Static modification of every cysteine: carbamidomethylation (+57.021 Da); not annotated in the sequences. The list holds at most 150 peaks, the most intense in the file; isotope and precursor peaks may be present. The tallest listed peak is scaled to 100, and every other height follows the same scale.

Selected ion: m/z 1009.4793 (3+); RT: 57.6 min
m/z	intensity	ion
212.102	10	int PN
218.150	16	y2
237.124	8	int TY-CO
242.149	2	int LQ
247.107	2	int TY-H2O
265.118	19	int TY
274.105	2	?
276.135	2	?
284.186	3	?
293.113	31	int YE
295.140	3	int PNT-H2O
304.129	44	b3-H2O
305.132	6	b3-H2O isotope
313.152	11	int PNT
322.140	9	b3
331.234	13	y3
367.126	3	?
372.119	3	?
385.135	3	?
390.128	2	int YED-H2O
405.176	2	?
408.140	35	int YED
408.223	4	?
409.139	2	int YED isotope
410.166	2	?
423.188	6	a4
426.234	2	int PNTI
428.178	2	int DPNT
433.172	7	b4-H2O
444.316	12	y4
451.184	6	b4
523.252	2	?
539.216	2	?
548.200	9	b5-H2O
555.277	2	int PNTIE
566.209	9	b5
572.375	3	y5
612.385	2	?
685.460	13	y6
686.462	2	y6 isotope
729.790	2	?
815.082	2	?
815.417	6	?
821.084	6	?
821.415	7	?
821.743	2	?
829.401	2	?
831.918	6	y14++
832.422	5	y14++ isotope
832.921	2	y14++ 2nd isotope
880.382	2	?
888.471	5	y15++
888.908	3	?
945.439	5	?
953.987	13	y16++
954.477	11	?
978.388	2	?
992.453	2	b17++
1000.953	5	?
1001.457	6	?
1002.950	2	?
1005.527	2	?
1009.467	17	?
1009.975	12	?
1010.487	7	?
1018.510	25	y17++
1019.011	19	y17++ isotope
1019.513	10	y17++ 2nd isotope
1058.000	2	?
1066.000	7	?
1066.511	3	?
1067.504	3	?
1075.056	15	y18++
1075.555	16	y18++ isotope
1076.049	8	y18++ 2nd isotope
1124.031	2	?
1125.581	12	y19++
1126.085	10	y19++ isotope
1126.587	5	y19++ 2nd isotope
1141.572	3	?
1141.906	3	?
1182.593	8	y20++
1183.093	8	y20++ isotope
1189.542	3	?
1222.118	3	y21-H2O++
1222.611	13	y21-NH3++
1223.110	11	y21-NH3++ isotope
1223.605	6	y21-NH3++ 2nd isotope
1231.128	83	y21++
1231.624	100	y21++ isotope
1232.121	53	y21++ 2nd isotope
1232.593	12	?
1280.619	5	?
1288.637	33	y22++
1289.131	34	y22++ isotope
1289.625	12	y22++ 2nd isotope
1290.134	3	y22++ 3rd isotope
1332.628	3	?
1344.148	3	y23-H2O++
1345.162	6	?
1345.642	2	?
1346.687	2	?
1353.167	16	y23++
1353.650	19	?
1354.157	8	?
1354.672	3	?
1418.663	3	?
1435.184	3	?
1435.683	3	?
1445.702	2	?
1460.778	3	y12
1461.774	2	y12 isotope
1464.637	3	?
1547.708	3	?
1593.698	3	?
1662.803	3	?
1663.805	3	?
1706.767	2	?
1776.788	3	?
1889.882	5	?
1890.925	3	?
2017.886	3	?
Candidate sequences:
1. GTYEDPNTIEMLSDRFNENDLQLIAK, highly likely, 90%
Elemental formula: C130H204N34O47S
Calculated mass: 3025.4339 Da
Backbone bonds with an ion: 17 of 25
Organism: Myxococcus xanthus

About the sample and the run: The sample is from Myxococcus xanthus DK 1622. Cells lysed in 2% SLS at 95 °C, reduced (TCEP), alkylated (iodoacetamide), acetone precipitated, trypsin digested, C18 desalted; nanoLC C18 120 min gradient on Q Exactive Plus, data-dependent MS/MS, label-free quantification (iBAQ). Recorded for this sample: strain: DK1622 derivative. Digested with trypsin.